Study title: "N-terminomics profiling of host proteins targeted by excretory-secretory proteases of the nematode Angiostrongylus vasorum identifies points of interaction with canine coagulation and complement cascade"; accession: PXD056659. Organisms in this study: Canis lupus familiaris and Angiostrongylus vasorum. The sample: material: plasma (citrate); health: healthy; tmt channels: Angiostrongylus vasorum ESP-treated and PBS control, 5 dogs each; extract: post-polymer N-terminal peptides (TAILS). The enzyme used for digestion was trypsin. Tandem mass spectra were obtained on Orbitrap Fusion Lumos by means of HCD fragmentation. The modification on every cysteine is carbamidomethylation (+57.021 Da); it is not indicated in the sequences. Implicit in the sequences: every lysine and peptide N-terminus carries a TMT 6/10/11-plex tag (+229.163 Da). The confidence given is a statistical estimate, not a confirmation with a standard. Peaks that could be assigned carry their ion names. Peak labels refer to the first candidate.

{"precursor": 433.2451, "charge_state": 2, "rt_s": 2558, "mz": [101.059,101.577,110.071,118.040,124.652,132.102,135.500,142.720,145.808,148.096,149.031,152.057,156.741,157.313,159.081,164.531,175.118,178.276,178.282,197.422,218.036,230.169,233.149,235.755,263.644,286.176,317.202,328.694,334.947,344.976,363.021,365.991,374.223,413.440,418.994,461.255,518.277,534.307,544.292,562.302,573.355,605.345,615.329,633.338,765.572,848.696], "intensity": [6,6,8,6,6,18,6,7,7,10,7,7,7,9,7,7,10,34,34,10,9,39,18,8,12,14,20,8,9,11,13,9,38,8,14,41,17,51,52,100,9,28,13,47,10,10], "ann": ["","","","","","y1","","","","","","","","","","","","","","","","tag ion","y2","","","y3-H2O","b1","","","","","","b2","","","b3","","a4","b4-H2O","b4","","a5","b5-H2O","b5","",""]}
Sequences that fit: {"SGSTATL": "high, 99%"}
PTMs: only the fixed ones
Intensity explained: 59%
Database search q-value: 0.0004
Order not shown by the fragments: none